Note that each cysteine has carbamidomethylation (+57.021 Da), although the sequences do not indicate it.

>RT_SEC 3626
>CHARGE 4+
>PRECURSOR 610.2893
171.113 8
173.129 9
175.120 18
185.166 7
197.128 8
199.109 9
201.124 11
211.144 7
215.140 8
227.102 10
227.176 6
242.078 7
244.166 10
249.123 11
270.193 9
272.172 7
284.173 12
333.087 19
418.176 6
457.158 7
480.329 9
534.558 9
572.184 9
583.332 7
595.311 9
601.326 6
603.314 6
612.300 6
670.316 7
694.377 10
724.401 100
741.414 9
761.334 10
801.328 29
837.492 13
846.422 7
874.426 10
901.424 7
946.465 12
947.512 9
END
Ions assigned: 284.17 = y2 | 583.33 = y4 | 741.41 = y6 | 901.42 = y7 | 801.33 = y13++ | 534.56 = y13+++ | 761.33 = y19+++ | 270.19 = b2 | 480.33 = b4 | 724.40 = b6 | 837.49 = b7 | 175.12 = b3-H2O++ | 199.11 = internal-PE-CO | 211.14 = internal-IP | 227.10 = internal-PE | 457.16 = internal-PEDD | 572.18 = internal-PEDDD
Candidates, best first:
  RIPLEDIPEDDDECSAWLHK (0.90)
Modified residues: only the fixed ones
Molecular formula: C105H160N28O37S
Calculated mass: 2437.1220 Da
Explained intensity: 58%
Bonds covered: 9 of 19
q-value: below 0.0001
Organism: Homo sapiens
Measured neutral mass: 2437.128 Da
Residues the ladder does not order: P3-L4, E5-D6, P8-E13, S15-A16, W17-L18, H19-K20

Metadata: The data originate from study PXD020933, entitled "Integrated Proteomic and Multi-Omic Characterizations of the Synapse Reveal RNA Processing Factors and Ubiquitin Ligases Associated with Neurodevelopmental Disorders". Organisms in this study: Homo sapiens and Mus musculus. Conditions of this sample: strain: hiPSC-derived induced neurons; material: induced neurons; time: 3 weeks; extract: postsynaptic density fraction. Peptides were produced with trypsin as the protease. Note that the data were acquired on Q Exactive with HCD fragmentation.